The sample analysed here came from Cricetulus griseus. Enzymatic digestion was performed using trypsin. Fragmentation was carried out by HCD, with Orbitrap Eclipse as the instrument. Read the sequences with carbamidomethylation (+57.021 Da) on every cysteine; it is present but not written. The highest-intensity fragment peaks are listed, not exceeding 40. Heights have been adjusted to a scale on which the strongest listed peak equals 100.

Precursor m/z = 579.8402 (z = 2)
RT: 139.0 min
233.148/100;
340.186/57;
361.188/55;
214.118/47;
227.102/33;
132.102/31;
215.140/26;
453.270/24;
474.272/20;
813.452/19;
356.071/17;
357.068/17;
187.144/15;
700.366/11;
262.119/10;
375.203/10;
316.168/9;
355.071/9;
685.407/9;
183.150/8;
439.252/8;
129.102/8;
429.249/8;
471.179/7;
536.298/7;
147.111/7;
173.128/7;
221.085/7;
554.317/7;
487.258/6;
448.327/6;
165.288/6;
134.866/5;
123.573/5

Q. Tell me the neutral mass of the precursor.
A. 1157.666 Da, the result of (m/z minus 1.00728) times 2.

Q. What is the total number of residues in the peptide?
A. A total of 10 residues.

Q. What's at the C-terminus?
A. Leucine or isoleucine [L/I].

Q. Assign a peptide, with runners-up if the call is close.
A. VNFLPEIITL 0.99

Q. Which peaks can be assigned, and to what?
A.
132.102 → y_1
214.118 → b_2
215.140 → y_2-H2O
227.102 → internal PE
233.148 → y_2
262.119 → internal NF
340.186 → internal LPE
361.188 → b_3
375.203 → internal NFL
453.270 → internal LPEI
474.272 → b_4
487.258 → internal FLPE
554.317 → internal PEIIT
685.407 → y_6
700.366 → b_6
813.452 → b_7

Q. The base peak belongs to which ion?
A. m/z 233.148 = y_2; the last 2 residues (TL), charge 1+.

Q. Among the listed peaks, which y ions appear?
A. y1, y2 and y6.

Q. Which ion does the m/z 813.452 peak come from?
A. For m/z 813.452, the assignment is b_7: the first 7 residues (VNFLPEI), charge 1+.